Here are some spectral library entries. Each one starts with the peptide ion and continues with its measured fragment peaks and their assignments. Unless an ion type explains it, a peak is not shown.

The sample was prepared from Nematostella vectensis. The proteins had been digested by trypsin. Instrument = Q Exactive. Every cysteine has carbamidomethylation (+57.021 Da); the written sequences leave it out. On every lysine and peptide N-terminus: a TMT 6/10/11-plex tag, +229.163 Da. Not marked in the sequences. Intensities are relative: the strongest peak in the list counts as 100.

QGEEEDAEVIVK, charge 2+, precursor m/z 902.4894
230.169 100 tag ion
330.233 9 a1
358.227 21 b1
376.274 61 y1
415.248 6 b2
475.342 32 y2
544.290 14 b3
588.426 25 y3
673.332 12 b4
687.493 15 y4
802.372 9 b5
887.574 20 y6
917.400 37 b6
988.434 10 b7
1089.479 5 a8
1117.480 34 b8
1131.646 7 y8
1216.548 32 b9
1260.683 8 y9
1329.633 22 b10
1428.694 13 b11
1446.747 9 y11
P(correct): 0.99

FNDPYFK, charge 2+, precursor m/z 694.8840
120.081 12 imm F
136.075 26 imm Y
230.169 100 tag ion
233.127 2 internal PY-CO
261.122 2 internal PY
349.242 7 a1
376.274 35 y1
377.237 14 b1
463.284 4 a2
491.279 13 b2
523.342 17 y2
589.278 2 b3-NH3
606.306 94 b3
783.456 94 y4
838.426 5 a5
866.418 6 b5
898.481 3 y5
985.492 4 a6
1012.521 3 y6
1013.489 4 b6
P(correct): 0.99

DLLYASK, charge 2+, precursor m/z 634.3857
136.075 13 imm Y
230.169 100 tag ion
345.196 47 b1
376.274 34 y1
430.284 25 a2
458.280 37 b2
463.306 22 y2
534.343 25 y3
543.368 8 a3
571.363 40 b3
625.383 5 precursor-H2O++
697.405 34 y4
706.430 6 a4
734.426 24 b4
777.467 5 a5
805.461 14 b5
810.489 17 y5
892.498 14 b6
923.572 14 y6
P(correct): 0.99

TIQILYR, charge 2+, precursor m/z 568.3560
101.071 9 imm Q
112.087 12 imm R-NH3
136.075 39 imm Y
157.108 4 y1-H2O
158.092 23 y1-NH3
175.118 100 y1
230.169 88 tag ion
242.149 11 internal IQ
249.159 5 internal LY-CO
277.154 5 internal LY
303.221 6 a1
321.154 20 y2-NH3
331.216 19 b1
338.181 8 y2
355.233 6 internal IQI
434.238 6 y3-NH3
444.300 19 b2
451.264 6 y3
544.365 6 a3
546.340 16 y4-H2O
564.348 4 y4
572.358 87 b3
657.445 10 a4
685.442 69 b4
692.407 13 y5
798.525 39 b5
805.490 16 y6
961.584 5 b6
P(correct): 0.99

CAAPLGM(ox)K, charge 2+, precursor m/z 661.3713
230.169 100 tag ion
362.204 18 a1
376.274 30 y1
390.199 36 b1
433.242 15 a2
459.311 12 y2-CH4SO
461.236 51 b2
504.278 15 a3
516.332 23 y3-CH4SO
532.273 74 b3
580.330 6 y3
714.415 7 a5
726.468 83 y5-CH4SO
742.407 11 b5
790.467 13 y5
797.505 20 y6-CH4SO
799.429 10 b6
861.505 4 y6
868.541 17 y7-CH4SO
882.470 4 b7-CH4SO
P(correct): 0.99